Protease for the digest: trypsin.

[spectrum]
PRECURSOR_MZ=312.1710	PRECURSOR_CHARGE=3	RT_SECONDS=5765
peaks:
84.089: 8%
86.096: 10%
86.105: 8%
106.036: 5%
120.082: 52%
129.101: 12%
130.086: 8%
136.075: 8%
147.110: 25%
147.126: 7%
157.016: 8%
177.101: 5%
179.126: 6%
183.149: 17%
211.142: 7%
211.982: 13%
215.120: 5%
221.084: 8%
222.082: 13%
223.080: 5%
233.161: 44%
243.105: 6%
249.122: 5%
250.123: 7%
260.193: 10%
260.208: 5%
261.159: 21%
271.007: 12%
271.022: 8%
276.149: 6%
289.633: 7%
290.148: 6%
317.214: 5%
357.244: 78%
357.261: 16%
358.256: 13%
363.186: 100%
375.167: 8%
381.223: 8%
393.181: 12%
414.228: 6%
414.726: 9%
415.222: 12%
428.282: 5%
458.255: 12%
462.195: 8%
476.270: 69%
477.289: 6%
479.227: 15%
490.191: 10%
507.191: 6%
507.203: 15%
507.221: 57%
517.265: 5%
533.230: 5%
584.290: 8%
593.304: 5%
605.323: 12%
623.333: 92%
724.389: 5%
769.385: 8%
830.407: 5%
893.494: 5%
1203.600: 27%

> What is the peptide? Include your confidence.
YTQNAPIK, probability 90%

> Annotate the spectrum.
357.244 [y3]; 507.221 [b4]; 147.110 [y1]; 129.101 [y1-H2O]; 86.096 [imm(L/I)]; 260.193 [y2]; 490.191 [b4-NH3]; 130.086 [y1-NH3]; 136.075 [imm(Y)]; 375.167 [b3-H2O]; 179.126 [y3^2+]; 428.282 [y4]

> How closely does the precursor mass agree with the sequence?
Computed m/z 312.1713, giving -0.9 ppm error.

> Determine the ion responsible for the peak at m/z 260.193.
At m/z 260.193 the ion is y2, which denotes the last 2 residues (IK), charge 1+.

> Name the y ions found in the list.
y1, y2, y3 and y4.

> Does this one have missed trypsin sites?
None.